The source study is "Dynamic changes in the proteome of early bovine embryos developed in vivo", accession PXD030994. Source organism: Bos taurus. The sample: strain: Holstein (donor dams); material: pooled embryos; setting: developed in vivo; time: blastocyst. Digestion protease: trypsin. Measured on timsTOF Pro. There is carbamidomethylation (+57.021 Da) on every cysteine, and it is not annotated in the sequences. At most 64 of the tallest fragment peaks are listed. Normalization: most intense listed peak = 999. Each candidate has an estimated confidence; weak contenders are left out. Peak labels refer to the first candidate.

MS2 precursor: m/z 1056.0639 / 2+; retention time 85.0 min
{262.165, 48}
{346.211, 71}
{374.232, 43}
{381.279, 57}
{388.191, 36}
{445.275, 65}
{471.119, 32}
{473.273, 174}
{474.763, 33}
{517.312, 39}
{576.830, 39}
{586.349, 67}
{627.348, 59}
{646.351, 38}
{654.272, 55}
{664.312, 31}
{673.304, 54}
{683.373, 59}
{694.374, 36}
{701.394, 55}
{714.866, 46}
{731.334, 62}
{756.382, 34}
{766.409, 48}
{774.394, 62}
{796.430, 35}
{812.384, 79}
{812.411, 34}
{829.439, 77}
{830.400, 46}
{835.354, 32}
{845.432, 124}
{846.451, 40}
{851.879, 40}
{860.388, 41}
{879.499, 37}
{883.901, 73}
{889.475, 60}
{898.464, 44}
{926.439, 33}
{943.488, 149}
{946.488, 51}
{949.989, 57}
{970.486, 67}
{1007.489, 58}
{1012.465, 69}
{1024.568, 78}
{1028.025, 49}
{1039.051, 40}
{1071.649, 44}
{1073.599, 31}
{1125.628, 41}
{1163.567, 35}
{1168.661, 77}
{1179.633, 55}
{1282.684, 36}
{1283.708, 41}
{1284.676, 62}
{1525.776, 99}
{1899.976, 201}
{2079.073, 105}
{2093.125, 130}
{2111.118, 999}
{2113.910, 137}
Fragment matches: [(374.232, "y3 +LNK"), (445.275, "y4 +A"), (774.394, "y7 +EEA"), (845.432, "y8 +A"), (1168.661, "y11 +PLL"), (1282.684, "y12 +N"), (1525.776, "y14 +NE"), (949.989, "y17 2+ +M(ox)LI"), (473.273, "b4"), (586.349, "b5 +I"), (829.439, "b7 +NE"), (943.488, "b8 +N"), (627.348, "y6-H2O"), (756.382, "y7-H2O"), (683.373, "b6-NH3"), (812.411, "b7-NH3"), (2111.118, "prec")]
Hits:
1. IVM(ox)LINENPLLAEEAALNK, high
Modified residues: oxidation on M3 | Formula: C93H159N23O30S | Calculated monoisotopic mass: 2110.1344 Da | Explained intensity: 46% | Backbone bonds with an ion: 9 of 18 | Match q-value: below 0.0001 | Protein: Ankyrin repeat and MYND domain-containing protein 2 (ANKMY2, Q0VCS9) | Protein's organism: Bos taurus | Precursor neutral mass: 2110.113 Da | Residues whose order the peaks leave open: I1-V2, M3-L4, N6-E7, P9-L11, E13-A15, L17-K19